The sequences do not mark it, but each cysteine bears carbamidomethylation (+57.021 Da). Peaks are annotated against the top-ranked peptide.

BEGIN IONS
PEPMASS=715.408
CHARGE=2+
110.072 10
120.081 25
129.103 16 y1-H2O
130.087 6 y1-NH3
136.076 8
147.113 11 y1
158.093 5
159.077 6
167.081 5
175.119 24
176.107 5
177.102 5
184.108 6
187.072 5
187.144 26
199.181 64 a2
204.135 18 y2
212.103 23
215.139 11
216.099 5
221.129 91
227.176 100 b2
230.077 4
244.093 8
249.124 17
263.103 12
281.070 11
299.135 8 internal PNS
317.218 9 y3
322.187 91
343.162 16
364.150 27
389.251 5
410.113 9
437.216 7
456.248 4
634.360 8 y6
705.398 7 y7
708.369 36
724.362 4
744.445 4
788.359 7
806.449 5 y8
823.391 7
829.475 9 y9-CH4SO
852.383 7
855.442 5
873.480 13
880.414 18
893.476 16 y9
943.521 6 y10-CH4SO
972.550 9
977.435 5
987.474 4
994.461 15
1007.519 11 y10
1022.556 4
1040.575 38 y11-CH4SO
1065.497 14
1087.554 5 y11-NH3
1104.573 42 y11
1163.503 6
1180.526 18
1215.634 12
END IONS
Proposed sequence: ILVPNSTAGM(ox)IIGK
How sure: 99%
Modified residues: oxidation on M10
Formula: C63H112N16O19S
Theoretical neutral mass: 1428.8010 Da
Intensity explained: 37%
Bonds covered: 10 of 13
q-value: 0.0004
Neutral mass: 1428.801 Da
Stretches of unproven order: G9-I11

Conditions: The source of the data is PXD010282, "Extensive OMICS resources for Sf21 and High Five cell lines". Organisms in this study: Spodoptera frugiperda and Trichoplusia ni. Experimental condition: strain: Sf21; material: cells; extract: tryptic peptides, high pH reversed-phase prefractionated; method: MaxQuant Andromeda peak list, HCD FTMS. The digesting enzyme was trypsin. These are deconvoluted peaks, so an ion of higher charge, the precursor included, can appear at its 1+ m/z.